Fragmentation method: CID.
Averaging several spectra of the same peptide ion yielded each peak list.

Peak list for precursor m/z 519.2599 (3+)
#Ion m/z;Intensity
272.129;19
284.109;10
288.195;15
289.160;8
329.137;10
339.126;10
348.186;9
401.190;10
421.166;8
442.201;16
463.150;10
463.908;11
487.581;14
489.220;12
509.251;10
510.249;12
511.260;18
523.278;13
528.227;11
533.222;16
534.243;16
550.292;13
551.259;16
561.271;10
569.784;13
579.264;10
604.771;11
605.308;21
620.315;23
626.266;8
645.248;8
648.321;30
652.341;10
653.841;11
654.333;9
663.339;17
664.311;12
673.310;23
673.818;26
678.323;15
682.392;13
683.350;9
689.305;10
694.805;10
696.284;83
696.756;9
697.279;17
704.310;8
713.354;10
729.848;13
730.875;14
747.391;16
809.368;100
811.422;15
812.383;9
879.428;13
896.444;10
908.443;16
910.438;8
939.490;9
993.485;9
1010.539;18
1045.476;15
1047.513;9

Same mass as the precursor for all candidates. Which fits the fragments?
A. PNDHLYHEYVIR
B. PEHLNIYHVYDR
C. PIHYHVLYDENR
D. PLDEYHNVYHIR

Candidate C: PIHYHVLYDENR.

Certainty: 0.99
Peaks accounted for: 272.129 -> y2-NH3, 289.160 -> y2, 348.186 -> b3, 511.260 -> b4, 533.222 -> y4, 551.259 -> internal IHYH, 569.784 -> b9(2+), 604.771 -> y9(2+), 620.315 -> a5, 648.321 -> b5, 664.311 -> y10-H2O(2+), 673.310 -> y10(2+), 673.818 -> y10(2+) isotope, 696.284 -> y5, 697.279 -> y5 isotope, 729.848 -> y11(2+), 747.391 -> b6, 809.368 -> y6, 908.443 -> y7, 1045.476 -> y8